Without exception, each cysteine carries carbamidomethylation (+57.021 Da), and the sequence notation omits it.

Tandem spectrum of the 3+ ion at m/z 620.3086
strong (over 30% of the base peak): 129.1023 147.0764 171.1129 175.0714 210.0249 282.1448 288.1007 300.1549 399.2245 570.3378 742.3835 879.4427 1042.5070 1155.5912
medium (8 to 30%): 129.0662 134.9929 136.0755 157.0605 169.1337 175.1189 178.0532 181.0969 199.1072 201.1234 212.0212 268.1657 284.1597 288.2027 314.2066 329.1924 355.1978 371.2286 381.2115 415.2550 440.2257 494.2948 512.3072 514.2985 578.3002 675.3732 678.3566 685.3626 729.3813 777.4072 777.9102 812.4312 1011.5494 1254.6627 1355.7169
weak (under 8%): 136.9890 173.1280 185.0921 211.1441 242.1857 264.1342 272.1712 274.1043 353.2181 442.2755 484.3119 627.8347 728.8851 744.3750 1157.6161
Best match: SSMPTTVLYHGDQLGPR
Estimated probability: 99%
Elemental formula: C80H127N23O26S | Precursor mass error: -0.2 ppm | Matched intensity: 72% | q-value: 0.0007 | Protein's organism: Leishmania tarentolae | Measured neutral mass: 1857.904 Da | Order not shown by the fragments: none
What each peak is:
mz,ion
175.1189,y1
272.1712,y2
329.1924,y3
442.2755,y4
570.3378,y5
685.3626,y6
742.3835,y7
879.4427,y8
440.2257,y8^2
1042.5070,y9
1155.5912,y10
578.3002,y10^2
1254.6627,y11
627.8347,y11^2
1355.7169,y12
678.3566,y12^2
728.8851,y13^2
777.4072,y14^2
175.0714,b2
157.0605,b2-H2O
288.1007,b3-H2O
147.0764,a2
171.1129,int(LG)
173.1280,int(TV-CO)
181.0969,int(PT-H2O)
199.1072,int(PT)
201.1234,int(TV)
268.1657,int(LGP)
282.1448,int(PTT-H2O)
300.1549,int(PTT)
314.2066,int(TVL)
399.2245,int(PTTV)
415.2550,int(TTVL)
512.3072,int(PTTVL)
675.3732,int(PTTVLY)
136.0755,immonium Y
729.3813,y13^2+i
777.9102,y14^2+i

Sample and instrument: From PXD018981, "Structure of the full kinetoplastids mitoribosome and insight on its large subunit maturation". The study's record names Leishmania tarentolae and Trypanosoma cruzi cruzi. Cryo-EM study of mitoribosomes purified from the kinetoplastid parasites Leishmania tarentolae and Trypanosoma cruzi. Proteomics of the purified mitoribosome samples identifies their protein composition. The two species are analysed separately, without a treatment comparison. Digested with trypsin. The mass spectrometer was Q Exactive.